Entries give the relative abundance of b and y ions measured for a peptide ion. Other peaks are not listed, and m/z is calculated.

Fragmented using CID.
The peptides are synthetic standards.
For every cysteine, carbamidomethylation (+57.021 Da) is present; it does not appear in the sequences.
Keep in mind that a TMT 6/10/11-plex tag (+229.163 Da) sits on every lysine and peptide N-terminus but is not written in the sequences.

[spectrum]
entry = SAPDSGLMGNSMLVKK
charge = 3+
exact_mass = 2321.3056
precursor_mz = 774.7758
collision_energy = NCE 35
# m/e,Int.,Ion
317.202,12,b1
367.270,4,y2^2+
376.276,23,y1
388.239,19,b2
416.805,5,y3^2+
473.347,9,y4^2+
485.292,3,b3
538.867,8,y5^2+
582.383,12,y6^2+
600.319,48,b4
639.404,8,y7^2+
667.915,23,y8^2+
687.351,6,b5
733.534,50,y2
744.373,19,b6
789.977,4,y10^2+
818.488,9,y11^2+
832.602,25,y3
857.457,28,b7
862.004,100,y12^2+
919.518,7,y13^2+
945.686,21,y4
968.044,72,y14^2+
974.026,19,b15^2+
988.497,16,b8
1003.563,20,y15^2+
1045.519,7,b9
1076.727,13,y5
1159.562,5,b10
1163.759,5,y6
1246.594,3,b11
1277.802,2,y7
1334.823,7,y8
1377.634,3,b12
1465.864,3,y9
1490.718,2,b13
1589.786,3,b14

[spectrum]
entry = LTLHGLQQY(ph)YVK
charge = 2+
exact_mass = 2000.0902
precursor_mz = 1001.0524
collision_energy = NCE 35
# m/e,Int.,Ion
343.254,22,b1
376.276,59,y1
444.302,30,b2
475.344,17,y2
557.386,46,b3
560.837,3,b8^2+
638.407,22,y3
682.352,10,b9^2+
694.445,67,b4
722.863,17,y9^2+
751.466,28,b5
763.884,11,b10^2+
779.405,7,y10^2+
813.418,9,b11^2+
829.929,23,y11^2+
864.550,46,b6
881.437,25,y4
992.609,49,b7
1009.496,3,y5
1120.668,63,b8
1137.554,1,y6
1250.638,21,y7
1307.660,100,y8
1363.697,12,b9
1444.719,50,y9
1526.761,13,b10
1557.803,15,y10
1625.829,37,b11
1658.850,14,y11

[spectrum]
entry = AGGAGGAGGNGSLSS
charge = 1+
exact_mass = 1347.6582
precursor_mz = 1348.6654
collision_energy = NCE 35
# m/e,Int.,Ion
415.250,5,b3
486.287,15,b4
543.309,14,b5
564.262,2,y6
600.330,26,b6
621.284,1,y7
671.367,30,b7
678.305,3,y8
728.389,15,b8
749.342,2,y9
785.410,16,b9
806.364,1,y10
863.385,5,y11
899.453,49,b10
934.422,2,y12
956.475,21,b11
991.444,2,y13
1043.507,65,b12
1048.465,10,y14
1156.591,67,b13
1243.623,100,b14

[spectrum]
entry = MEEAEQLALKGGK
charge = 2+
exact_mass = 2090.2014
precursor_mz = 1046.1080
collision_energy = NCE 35
# m/e,Int.,Ion
361.211,10,b1
376.276,10,y1
433.297,9,y2
490.253,85,b2
516.352,4,y6^2+
572.895,6,y7^2+
619.296,50,b3
636.924,13,y8^2+
690.333,35,b4
701.445,7,y9^2+
736.964,25,y10^2+
801.485,64,y11^2+
819.376,75,b5
829.963,10,b11^2+
847.577,100,y4
858.474,13,b12^2+
866.006,19,y12^2+
947.434,99,b6
960.661,80,y5
1031.698,77,y6
1060.518,56,b7
1131.555,89,b8
1144.782,52,y7
1244.639,53,b9
1272.840,48,y8
1401.883,34,y9
1472.920,46,y10
1601.963,86,y11
1658.919,10,b11
1715.940,11,b12
1731.005,16,y12